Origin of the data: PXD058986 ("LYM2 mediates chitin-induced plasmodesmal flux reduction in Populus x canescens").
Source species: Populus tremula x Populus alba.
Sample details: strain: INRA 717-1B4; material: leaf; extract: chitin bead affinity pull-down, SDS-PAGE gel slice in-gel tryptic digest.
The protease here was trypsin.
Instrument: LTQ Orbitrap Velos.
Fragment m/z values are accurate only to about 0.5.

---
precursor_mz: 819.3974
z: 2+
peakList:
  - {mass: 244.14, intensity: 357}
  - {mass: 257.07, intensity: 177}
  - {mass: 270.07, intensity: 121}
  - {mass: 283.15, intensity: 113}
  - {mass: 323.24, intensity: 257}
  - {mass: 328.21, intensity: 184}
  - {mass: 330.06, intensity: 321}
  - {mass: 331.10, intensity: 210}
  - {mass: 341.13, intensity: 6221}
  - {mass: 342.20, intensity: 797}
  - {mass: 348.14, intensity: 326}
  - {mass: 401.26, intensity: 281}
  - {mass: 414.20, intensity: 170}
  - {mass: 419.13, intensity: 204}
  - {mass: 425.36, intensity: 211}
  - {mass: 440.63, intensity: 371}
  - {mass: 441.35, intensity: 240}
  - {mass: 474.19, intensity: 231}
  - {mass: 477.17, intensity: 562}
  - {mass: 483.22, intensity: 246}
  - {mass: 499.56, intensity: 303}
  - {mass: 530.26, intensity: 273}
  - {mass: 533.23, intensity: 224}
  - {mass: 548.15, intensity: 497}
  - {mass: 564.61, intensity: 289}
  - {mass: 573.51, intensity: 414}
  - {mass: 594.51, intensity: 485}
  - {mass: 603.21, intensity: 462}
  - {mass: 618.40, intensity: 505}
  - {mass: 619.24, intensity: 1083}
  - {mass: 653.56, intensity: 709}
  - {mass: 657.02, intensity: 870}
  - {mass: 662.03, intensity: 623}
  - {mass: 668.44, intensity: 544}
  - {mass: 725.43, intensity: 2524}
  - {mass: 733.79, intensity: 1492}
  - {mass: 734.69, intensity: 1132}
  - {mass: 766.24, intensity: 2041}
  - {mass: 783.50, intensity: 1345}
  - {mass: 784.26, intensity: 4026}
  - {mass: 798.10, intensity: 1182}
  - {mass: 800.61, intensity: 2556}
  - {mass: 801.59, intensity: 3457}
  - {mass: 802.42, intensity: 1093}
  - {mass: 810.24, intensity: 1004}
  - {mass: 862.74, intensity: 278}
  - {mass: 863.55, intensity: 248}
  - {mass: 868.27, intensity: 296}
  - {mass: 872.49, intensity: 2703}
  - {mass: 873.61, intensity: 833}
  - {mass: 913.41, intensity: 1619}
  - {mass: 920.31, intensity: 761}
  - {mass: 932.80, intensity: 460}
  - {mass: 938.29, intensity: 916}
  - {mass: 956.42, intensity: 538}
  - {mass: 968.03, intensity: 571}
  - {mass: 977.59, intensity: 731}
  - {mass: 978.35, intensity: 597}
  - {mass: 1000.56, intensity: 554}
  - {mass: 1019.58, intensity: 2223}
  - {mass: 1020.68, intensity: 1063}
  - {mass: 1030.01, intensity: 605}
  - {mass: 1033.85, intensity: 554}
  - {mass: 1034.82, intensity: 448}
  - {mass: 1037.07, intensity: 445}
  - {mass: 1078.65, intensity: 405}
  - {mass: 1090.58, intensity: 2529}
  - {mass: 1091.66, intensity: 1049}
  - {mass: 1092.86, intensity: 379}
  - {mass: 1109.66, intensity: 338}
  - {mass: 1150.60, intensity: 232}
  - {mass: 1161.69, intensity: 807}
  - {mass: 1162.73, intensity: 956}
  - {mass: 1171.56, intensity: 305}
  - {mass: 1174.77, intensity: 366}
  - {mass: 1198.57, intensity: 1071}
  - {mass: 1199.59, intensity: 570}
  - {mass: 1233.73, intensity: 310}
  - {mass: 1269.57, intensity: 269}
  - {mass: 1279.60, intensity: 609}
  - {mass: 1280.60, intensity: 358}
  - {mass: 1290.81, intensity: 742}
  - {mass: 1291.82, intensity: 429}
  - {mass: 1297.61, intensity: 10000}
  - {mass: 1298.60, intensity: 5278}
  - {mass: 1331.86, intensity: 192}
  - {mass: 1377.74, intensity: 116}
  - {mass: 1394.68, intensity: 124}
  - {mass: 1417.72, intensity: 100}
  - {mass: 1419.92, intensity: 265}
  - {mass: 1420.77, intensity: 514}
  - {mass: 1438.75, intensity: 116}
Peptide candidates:
- M(+15.99)AEEAAFFGDIVPPK	0.99
Modifications: oxidation on M1; Formula: C75H112N16O23S; Calculated monoisotopic mass: 1636.7807 Da; Precursor mass error: -0.3 ppm; Share of listed intensity explained: 56%; Bond coverage: 10 of 14; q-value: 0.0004; Observed mass: 1636.780 Da
Annotation:
244.14,y2
341.13,y3
668.44,y6
725.43,y7
872.49,y8
1019.58,y9
1090.58,y10
1161.69,y11
1290.81,y12
348.14,b3
477.17,b4
548.15,b5
619.24,b6
766.24,b7
913.41,b8
1198.57,b11
1297.61,b12
1394.68,b13
323.24,y3-18
330.06,b3-18
530.26,b5-18
1279.60,b12-18
1269.57,a12
810.24,prec-18^2
873.61,y8 iso1
1020.68,y9 iso1
1091.66,y10 iso1
1199.59,b11 iso1
1280.60,b12-18 iso1
1291.82,y12 iso1
1298.60,b12 iso1